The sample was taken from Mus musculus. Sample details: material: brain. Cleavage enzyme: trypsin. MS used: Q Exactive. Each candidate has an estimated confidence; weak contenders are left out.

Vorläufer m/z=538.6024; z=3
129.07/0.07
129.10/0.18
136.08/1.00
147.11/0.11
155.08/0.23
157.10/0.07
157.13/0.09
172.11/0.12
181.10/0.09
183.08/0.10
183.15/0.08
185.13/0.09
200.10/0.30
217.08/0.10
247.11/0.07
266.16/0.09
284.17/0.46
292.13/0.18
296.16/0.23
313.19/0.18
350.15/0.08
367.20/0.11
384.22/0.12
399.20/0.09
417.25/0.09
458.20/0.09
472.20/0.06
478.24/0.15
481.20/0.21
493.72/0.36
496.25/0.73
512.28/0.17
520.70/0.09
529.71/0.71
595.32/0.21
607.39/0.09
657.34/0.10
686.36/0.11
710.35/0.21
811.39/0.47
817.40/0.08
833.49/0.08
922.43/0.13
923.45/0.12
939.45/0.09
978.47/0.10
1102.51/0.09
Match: QALAQYQTDVPDHK
Assignment confidence: high, 99%
Alternatives: none
Modifications: none
Formula: C70H108N20O24
Calculated mass: 1612.7845 Da
Share of listed intensity explained: 68%
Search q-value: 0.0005
Taxon: Mus musculus
Measured neutral mass: 1612.785 Da
Specificity: one end was not made by the enzyme
Order not shown by the fragments: Q1-A2
Peak labels: 147.11 -> y(1)+; 284.17 -> y(2)+; 399.20 -> y(3)+; 496.25 -> y(4)+; 595.32 -> y(5)+; 710.35 -> y(6)+; 811.39 -> y(7)+; 939.45 -> y(8)+; 1102.51 -> y(9)+; 200.10 -> b(2)+; 313.19 -> b(3)+; 384.22 -> b(4)+; 512.28 -> b(5)+; 129.10 -> y(1)-H2O+; 266.16 -> y(2)-H2O+; 478.24 -> y(4)-H2O+; 922.43 -> y(8)-NH3+; 183.08 -> b(2)-NH3+; 296.16 -> b(3)-NH3+; 367.20 -> b(4)-NH3+; 657.34 -> b(6)-H2O+; 172.11 -> a(2)+; 157.13 -> internal AL-CO; 185.13 -> internal AL; 217.08 -> internal TD; 292.13 -> internal QY; 350.15 -> internal PDH; 136.08 -> imm. Y